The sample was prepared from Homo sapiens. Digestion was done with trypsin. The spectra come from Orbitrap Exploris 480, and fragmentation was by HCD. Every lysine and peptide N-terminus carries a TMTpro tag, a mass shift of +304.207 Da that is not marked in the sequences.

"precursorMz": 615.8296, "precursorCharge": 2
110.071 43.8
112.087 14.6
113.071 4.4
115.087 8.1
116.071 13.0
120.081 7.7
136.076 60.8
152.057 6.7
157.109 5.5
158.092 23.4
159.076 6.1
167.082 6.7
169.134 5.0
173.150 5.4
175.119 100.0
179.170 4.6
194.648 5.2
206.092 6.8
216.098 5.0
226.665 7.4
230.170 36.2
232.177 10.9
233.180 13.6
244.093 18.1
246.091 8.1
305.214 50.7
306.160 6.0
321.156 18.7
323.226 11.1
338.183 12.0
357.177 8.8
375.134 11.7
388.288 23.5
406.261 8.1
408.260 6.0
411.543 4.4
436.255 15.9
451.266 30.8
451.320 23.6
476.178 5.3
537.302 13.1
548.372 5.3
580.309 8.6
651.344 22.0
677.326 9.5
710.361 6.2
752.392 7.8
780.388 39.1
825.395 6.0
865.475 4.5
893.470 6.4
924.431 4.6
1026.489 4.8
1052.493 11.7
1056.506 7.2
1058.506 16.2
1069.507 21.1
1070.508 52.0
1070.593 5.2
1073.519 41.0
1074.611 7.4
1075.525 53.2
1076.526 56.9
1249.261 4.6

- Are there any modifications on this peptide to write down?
  No reportable modification.

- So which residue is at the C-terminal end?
  The residue is arginine (R).

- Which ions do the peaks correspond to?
  112.087 Imm-R-NH3, 136.076 Imm-Y, 157.109 y1-H2O, 158.092 y1-NH3, 175.119 y1, 305.214 cleaved tag, 321.156 y2-NH3, 338.183 y2, 357.177 int NEI, 375.134 int MNE, 406.261 b1, 451.266 y3, 537.302 b2, 580.309 y4, 651.344 b3, 677.326 y5-NH3, 752.392 a4, 780.388 b4, 825.395 y6, 865.475 a5, 893.470 b5

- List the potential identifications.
  TMNEIYR - 99%

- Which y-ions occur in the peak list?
  y1, y2, y3, y4 and y6.

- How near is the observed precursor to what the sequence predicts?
  Since the calculated m/z is 615.8272, the error works out to +3.9 ppm.

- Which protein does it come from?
  Clustered mitochondria protein homolog (CLUH, O75153), residues 1207 to 1213.

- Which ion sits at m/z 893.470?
  The peak at m/z 893.470 belongs to b5, i.e. the first 5 residues (TMNEI), charge 1+.